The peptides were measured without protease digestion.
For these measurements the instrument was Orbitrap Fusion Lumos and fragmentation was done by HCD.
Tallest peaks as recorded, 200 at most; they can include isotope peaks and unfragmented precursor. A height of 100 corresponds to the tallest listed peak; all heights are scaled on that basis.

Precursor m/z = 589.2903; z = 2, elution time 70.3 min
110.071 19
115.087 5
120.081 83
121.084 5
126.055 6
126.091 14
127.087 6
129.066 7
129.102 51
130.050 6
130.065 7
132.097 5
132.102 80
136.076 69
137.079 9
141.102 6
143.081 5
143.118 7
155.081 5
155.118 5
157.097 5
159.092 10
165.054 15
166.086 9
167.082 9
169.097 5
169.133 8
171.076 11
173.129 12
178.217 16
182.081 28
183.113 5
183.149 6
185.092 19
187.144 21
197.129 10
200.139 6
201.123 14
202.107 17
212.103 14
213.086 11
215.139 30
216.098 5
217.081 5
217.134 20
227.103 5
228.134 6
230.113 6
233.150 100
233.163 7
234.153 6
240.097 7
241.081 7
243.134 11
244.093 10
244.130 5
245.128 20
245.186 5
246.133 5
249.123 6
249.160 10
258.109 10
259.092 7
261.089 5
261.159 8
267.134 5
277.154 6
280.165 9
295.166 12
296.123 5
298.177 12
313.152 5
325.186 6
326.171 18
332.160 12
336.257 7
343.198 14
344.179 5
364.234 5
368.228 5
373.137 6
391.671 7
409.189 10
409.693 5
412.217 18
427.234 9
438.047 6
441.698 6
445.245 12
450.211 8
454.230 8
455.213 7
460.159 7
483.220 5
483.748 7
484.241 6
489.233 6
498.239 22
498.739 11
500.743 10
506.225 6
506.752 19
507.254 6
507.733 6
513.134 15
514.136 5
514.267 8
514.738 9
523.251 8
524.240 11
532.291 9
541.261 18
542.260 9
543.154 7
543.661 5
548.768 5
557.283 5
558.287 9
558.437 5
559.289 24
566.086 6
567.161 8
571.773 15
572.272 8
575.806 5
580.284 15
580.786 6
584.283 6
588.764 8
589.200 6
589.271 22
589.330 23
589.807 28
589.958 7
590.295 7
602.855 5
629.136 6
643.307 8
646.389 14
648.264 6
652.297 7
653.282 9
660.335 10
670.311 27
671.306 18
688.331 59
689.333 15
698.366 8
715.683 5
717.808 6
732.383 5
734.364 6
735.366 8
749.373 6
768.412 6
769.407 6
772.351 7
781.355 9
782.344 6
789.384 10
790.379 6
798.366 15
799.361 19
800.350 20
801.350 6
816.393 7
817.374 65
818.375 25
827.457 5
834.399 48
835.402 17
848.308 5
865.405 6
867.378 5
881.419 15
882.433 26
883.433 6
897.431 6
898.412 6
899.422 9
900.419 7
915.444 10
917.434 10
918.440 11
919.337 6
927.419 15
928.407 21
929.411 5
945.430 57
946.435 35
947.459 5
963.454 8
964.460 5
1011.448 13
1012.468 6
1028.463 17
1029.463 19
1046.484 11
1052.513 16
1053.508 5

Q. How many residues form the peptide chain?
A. Length: 10 residues.

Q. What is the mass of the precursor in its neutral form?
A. The value is 1176.566 Da, the product of (m/z − 1.00728) and 2.

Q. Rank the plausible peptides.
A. FPSLNEEQTL - 90% / PFSLNEEQTL - 5%
Two adjacent residues could be the other way round.

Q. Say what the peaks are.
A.
120.081 → immonium F
121.084 → immonium F 13C
132.102 → y1
157.097 → PS-CO internal
167.082 → PS-H2O internal
173.129 → SL-CO internal
183.113 → SL-H2O internal
185.092 → PS internal
200.139 → LN-CO internal
201.123 → SL internal
212.103 → QT-H2O internal
215.139 → y2-H2O
216.098 → NE-CO internal
217.134 → a2
228.134 → LN internal
230.113 → QT internal
233.150 → y2
234.153 → y2 13C
240.097 → EQ-H2O internal
241.081 → EE-H2O internal
244.093 → NE internal
245.128 → b2
246.133 → b2 13C
258.109 → EQ internal
259.092 → EE internal
280.165 → PSL-H2O internal
298.177 → PSL internal
332.160 → b3
343.198 → y3-H2O
344.179 → y3-NH3
373.137 → NEE internal
412.217 → PSLN internal
427.234 → b4-H2O
445.245 → b4
541.261 → PSLNE internal
542.260 → PSLNE internal 13C
559.289 → b5
580.284 → precursor-H2O++
580.786 → precursor-H2O++ 13C
660.335 → a6
671.306 → b6-NH3
688.331 → b6
689.333 → b6 13C
789.384 → a7
799.361 → b7-H2O
800.350 → b7-NH3
801.350 → b7-NH3 13C
817.374 → b7
818.375 → b7 13C
915.444 → y8-H2O
917.434 → a8
918.440 → a8 13C
927.419 → b8-H2O
928.407 → b8-NH3
929.411 → b8-NH3 13C
945.430 → b8
946.435 → b8 13C
1028.463 → b9-H2O
1029.463 → b9-H2O 13C
1046.484 → b9

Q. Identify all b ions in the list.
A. b2, b3, b4, b5, b6, b7, b8 and b9.

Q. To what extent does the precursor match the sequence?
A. theoretical_mz=589.2904; error=-0.2 ppm.

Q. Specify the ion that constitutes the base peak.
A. m/z: 233.150 | Ion: y2 | Description: the last 2 residues (TL), charge 1+